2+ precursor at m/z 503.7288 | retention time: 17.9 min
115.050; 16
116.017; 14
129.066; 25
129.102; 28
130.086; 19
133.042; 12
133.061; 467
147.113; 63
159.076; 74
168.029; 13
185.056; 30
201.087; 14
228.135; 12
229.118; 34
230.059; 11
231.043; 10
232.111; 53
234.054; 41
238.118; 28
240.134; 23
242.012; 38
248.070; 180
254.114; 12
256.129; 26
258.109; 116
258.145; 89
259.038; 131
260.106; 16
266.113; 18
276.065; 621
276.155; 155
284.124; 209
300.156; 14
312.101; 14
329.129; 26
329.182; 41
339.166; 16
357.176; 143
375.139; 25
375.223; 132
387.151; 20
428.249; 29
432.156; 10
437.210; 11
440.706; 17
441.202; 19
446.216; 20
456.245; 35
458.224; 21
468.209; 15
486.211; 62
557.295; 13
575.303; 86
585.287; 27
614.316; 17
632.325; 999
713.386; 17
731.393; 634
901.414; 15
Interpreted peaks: 632.325 -> y6; 731.393 -> y7; 276.065 -> b2; 248.070 -> a2; 276.155 -> y2; 357.176 -> internal VGAE; 375.223 -> y3; 258.109 -> internal GAE; 258.145 -> y2-18; 575.303 -> y5; 147.113 -> y1; 232.111 -> internal C(cam)V-28; 229.118 -> internal EV; 129.102 -> y1-18; 129.066 -> internal GA; 446.216 -> y8^2; 130.086 -> y1-17; 614.316 -> y6-18; 713.386 -> y7-18; 260.106 -> internal C(cam)V; 300.156 -> internal AEV; 201.087 -> internal AE; 557.295 -> y5-18; 133.042 -> imm C(cam); 228.135 -> internal VGA; 437.210 -> y8-18^2; 432.156 -> b4
Top candidate: DC(cam)VGAEVEK (prob. 99%)
PTMs: carbamidomethylation on C2
Formula: C40H67N11O17S
Cleavages seen: 7 of 8
Order not shown by the fragments: A5-E6

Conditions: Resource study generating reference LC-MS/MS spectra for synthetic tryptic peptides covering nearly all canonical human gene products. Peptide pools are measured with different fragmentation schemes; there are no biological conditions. Sample details: run type: standard. Ion dissociation was performed by HCD. Sample: chemically synthesised peptides.